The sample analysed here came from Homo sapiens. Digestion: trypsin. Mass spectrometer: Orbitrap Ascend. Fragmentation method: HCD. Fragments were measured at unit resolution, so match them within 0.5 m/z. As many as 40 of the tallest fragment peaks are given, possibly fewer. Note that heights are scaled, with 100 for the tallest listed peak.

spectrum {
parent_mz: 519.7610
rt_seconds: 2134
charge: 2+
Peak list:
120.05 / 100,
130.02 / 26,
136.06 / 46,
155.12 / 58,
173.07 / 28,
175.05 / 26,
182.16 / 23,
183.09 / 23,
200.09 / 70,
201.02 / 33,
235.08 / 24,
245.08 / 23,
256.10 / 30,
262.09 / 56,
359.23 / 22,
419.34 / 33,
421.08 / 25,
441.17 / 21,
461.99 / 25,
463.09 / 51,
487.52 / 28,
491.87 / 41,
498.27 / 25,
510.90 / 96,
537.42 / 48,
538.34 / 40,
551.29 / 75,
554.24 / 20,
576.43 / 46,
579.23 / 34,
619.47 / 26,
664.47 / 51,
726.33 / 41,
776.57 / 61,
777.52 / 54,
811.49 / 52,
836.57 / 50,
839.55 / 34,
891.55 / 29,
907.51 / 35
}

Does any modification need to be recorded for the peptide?
Yes; carbamidomethylation on C5 and a heavy SILAC label on K8.

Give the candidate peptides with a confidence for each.
QAIFC[+57.0215]YTK[+8.0142], confident, 99%

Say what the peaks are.
immonium F 120.05, p-H2O 2+ 510.90, b2 200.09, y1 155.12, immonium Y 136.06, y5 726.33, y4 579.23, y6 839.55, y3 419.34, y2 256.10, b2-H2O 182.16

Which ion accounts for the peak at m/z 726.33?
Peak at m/z 726.33, assigned y5: the last 5 residues (FCYTK), charge 1+.

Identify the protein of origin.
General transcription factor 3C polypeptide 3 (GTF3C3, Q9Y5Q9), residues 235 to 242.

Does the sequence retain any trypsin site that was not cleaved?
None were missed.